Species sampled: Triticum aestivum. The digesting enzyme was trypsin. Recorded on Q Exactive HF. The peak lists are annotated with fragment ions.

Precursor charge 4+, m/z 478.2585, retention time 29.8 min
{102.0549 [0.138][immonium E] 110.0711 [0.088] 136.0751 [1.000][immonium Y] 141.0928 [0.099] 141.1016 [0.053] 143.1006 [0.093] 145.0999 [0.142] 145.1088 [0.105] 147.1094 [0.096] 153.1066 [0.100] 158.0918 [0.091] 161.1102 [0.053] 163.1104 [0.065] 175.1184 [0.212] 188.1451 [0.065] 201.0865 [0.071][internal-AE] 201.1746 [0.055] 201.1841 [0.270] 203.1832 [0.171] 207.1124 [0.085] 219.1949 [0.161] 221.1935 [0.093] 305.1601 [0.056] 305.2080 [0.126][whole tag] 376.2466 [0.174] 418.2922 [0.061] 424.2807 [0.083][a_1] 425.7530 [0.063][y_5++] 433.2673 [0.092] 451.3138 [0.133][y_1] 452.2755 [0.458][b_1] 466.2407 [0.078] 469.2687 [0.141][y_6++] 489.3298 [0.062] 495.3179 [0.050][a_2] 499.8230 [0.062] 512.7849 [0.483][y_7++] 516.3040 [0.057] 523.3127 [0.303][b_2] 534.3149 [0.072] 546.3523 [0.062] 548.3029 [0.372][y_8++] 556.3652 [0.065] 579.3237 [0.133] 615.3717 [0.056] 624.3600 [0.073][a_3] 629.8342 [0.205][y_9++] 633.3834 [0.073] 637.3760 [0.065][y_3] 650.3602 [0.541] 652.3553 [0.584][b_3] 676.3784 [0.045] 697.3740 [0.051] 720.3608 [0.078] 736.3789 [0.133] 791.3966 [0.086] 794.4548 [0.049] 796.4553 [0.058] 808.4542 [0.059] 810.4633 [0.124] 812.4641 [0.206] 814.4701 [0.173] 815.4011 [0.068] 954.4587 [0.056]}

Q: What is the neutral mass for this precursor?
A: M = (m/z − 1.00728) × 4 = 1909.005 Da.

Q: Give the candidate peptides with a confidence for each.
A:
1. [+304.2054]-FAEYASSGRGEK[+304.2054] (very strong)

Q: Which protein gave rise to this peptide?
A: NAD-dependent epimerase/dehydratase domain-containing protein (CFC21_086081, A0A9R1IFC3), residues 364 to 375 (shared; other genes: 2).